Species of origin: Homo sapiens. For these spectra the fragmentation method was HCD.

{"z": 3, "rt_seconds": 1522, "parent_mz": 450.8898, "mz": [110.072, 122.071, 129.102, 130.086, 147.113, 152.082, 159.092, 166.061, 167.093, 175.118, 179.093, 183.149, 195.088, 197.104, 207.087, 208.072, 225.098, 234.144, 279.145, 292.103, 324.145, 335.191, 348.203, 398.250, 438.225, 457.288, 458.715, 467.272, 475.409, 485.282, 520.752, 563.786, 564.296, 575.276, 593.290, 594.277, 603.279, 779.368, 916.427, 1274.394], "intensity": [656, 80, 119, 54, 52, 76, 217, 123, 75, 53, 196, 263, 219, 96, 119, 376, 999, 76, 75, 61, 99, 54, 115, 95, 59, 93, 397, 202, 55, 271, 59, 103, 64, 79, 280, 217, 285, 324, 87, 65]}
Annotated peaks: y1 +K at 147.113, y2 +S at 234.144, y3 +T at 335.191, y6 +GSN at 593.290, y7 +W at 779.368, y8 +H at 916.427, y8²⁺ at 458.715, y10²⁺ +PI at 563.786, b2 +SH at 225.098, y1-H2O at 129.102, y1-NH3 at 130.086, y3-H2O²⁺ at 159.092, y6-H2O at 575.276, b2-H2O at 207.087, a2 at 197.104, internal HW at 324.145, internal HPI at 348.203, imm H at 110.072
What it could be:
* SHPIHWGSNTSK [0.99]
Explained intensity: 56%; Observed mass: 1349.648 Da; Order not fixed by the main ion series: S1-H2, P3-I4, G7-N9